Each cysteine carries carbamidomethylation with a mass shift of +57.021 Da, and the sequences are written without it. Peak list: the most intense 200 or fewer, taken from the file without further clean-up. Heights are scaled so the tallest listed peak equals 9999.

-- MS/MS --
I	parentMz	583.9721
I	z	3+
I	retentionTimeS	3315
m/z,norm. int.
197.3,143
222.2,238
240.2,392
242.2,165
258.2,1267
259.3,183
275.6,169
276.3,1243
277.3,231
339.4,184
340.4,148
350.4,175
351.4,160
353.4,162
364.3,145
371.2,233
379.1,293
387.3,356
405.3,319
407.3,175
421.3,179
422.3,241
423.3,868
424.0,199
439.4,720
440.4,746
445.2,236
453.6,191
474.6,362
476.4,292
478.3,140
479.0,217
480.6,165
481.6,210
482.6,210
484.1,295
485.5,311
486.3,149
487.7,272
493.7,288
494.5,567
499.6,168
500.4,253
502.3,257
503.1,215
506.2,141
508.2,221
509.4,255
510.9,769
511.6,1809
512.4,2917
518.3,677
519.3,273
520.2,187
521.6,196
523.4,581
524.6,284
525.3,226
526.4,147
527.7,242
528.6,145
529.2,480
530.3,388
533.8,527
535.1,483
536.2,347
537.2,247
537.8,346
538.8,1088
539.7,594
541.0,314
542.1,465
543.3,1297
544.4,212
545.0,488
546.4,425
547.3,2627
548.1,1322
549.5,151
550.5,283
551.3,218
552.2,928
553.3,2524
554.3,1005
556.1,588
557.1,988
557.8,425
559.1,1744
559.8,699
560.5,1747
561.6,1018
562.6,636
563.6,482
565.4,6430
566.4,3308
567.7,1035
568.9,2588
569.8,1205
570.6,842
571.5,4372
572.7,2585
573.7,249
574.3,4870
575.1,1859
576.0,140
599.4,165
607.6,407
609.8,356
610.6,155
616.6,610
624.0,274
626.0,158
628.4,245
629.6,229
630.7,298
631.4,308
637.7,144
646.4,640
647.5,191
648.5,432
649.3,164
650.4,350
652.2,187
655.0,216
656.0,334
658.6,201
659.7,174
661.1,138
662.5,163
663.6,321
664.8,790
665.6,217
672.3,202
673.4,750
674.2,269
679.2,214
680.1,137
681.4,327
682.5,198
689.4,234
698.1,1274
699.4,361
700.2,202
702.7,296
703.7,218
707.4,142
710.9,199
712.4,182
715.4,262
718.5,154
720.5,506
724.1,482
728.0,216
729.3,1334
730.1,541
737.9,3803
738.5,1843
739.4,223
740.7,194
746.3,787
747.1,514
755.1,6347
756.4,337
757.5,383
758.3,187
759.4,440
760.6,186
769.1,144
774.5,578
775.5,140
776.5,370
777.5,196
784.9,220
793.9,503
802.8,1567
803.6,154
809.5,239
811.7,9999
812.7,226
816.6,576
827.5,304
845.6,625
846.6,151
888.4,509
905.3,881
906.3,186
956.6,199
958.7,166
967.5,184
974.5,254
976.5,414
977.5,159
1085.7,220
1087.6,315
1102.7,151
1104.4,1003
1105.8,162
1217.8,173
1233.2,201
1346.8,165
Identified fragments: 276.3: y2 +EK, 518.3: y4 +LE, 646.4: y5 +K, 774.5: y6 +Q, 845.6: y7 +A, 423.3: y7++, 974.5: y8 +E, 552.2: y9++ +Q, 698.1: y11++ +YE, 755.1: y12++ +N, 811.7: y13++ +I, 776.5: b6, 905.3: b7 +E, 976.5: b8 +A, 1104.4: b9 +Q, 737.9: b12++ +KLE, 258.2: y2-H2O, 729.3: b12-H2O++ or b12-NH3++, 802.8: b13++ or y13-H2O++, 647.5: y5 isotope, 775.5: y6 isotope, 777.5: b6 isotope, 846.6: y7 isotope, 906.3: b7 isotope, 977.5: b8 isotope
Proposed sequence: KINYEQEAQKLEEK
Probability correct: 99%
Modified residues: none
Calculated mass: 1748.8945 Da
Bonds covered: 10 of 13
Protein: Chromatin structure-remodeling complex protein RSC8 (RSC8, P43609)
Taxon: Saccharomyces cerevisiae
Residues whose order the peaks leave open: Y4-E5, L11-E12, E13-K14

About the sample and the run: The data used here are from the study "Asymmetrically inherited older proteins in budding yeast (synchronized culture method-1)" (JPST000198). The specimen is from Saccharomyces cerevisiae. Digestion enzyme: trypsin. Instrument for these spectra: LTQ Orbitrap. MS2 resolution: low (0.5 m/z tolerance).